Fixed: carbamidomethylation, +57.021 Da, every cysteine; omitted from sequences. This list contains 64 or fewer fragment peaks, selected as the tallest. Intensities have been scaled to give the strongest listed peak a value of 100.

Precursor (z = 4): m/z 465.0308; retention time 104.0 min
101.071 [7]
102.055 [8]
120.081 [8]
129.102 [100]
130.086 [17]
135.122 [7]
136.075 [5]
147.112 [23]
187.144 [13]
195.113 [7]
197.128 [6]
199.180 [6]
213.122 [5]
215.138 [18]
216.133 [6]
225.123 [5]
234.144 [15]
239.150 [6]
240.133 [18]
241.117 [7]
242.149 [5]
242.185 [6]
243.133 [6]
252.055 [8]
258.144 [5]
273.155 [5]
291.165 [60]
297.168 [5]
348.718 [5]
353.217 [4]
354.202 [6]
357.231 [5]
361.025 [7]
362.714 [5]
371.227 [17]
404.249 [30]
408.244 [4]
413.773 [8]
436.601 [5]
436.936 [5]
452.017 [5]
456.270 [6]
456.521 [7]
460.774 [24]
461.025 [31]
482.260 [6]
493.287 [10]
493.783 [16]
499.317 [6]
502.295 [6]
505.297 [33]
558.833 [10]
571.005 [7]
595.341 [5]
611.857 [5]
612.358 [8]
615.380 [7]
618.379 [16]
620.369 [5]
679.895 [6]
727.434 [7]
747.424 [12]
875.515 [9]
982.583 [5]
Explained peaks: 147.112 -> y1; 234.144 -> y2; 291.165 -> y3; 404.249 -> y4; 505.297 -> y5; 618.379 -> y6; 747.424 -> y7; 875.515 -> y8; 502.295 -> y9^2+; 558.833 -> y10^2+; 615.380 -> y11^2+; 679.895 -> y12^2+; 258.144 -> b2; 371.227 -> b3; 499.317 -> b4; 982.583 -> b8; 620.369 -> b10^2+; 727.434 -> b12^2+; 571.005 -> b15^3+; 129.102 -> y1-H2O; 130.086 -> y1-NH3; 216.133 -> y2-H2O; 273.155 -> y3-H2O; 493.287 -> y9-H2O^2+; 493.783 -> y9-NH3^2+; 240.133 -> b2-H2O; 241.117 -> b2-NH3; 353.217 -> b3-H2O; 354.202 -> b3-NH3; 362.714 -> b6-NH3^2+; 611.857 -> b10-NH3^2+; 460.774 -> p-NH3^4+; 187.144 -> internal-LT-CO; 197.128 -> internal-LT-H2O; 215.138 -> internal-LT; 225.123 -> internal-EL-H2O; 242.149 -> internal-IQ; 242.185 -> internal-LK; 243.133 -> internal-EL; 101.071 -> immonium Q; 102.055 -> immonium E; 461.025 -> p-NH3^4+ iso1
Suggested sequence: KELKELIQKELTIGSK
Confidence: 99%
Close rivals: none
Modifications: none; Share of listed intensity explained: 82%; Protein match: Protein S100-A6 (S100A6, P06703); Position in protein: 32-47; Protein's organism: Homo sapiens; Observed mass: 1856.094 Da; Order not fixed by the main ion series: K1-E2

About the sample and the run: This one is from Homo sapiens. The digestion used trypsin. The spectra were recorded with HCD fragmentation.